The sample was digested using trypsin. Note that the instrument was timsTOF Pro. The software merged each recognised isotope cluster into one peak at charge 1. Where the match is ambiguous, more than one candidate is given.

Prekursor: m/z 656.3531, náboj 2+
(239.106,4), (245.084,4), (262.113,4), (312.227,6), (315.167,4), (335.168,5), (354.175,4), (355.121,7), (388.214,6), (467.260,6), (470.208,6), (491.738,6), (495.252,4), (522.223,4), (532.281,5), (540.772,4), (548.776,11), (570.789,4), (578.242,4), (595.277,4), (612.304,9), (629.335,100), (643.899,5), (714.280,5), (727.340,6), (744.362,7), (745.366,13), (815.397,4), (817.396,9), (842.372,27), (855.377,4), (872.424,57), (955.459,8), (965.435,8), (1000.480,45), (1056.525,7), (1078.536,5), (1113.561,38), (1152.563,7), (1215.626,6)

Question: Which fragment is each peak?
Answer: 532.281: y4, 629.335: y5 +P, 744.362: y6 +D, 872.424: y7 +Q, 1000.480: y8 +Q, 1113.561: y9 +L, 312.227: b3 +VVL, 612.304: y5-NH3, 727.340: y6-NH3, 491.738: y8-H2O++, 548.776: y9-NH3++, 354.175: PQQ internal

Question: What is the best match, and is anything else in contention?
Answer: VVLQQDPQQTR
ID confidence: high
Lower-ranked matches: nothing close

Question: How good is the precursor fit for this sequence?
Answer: The theoretical value, m/z 656.3544, yields a relative error of -2.0 ppm.